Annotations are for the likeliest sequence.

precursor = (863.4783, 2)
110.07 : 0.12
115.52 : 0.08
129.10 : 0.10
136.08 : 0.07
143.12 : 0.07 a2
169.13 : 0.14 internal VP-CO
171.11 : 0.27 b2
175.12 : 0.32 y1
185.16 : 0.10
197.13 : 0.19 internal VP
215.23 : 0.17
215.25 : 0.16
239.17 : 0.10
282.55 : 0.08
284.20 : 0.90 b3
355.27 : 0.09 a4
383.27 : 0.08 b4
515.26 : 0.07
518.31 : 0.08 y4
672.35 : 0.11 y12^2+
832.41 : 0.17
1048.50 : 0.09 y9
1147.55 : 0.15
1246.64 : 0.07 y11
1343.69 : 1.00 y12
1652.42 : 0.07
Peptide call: GLLVPVVTDAQDKNTR [high, 99%]
Calculated mass: 1724.9421 Da
Error: -0.0 ppm
Bond coverage: 7 of 15
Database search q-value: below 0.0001
Neutral mass: 1724.942 Da
Residues whose order the peaks leave open: G1-L2, T8-D12, K13-T15

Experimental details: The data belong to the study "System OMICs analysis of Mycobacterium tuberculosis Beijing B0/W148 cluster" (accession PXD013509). The sample comes from Mycobacterium tuberculosis. Cells grown statically in Middlebrook 7H9 with OADC, bead-beating lysis, SDS/DTT, 1D SDS-PAGE, in-gel trypsin digestion (fractionated or total load), C18 cleanup; nano-LC C18 with Q Exactive HF, data-dependent top-25 HCD. Sample details: material: cells; medium: Middlebrook 7H9 with OADC; extract: whole-cell lysate, in-gel trypsin digest. The digestion used trypsin.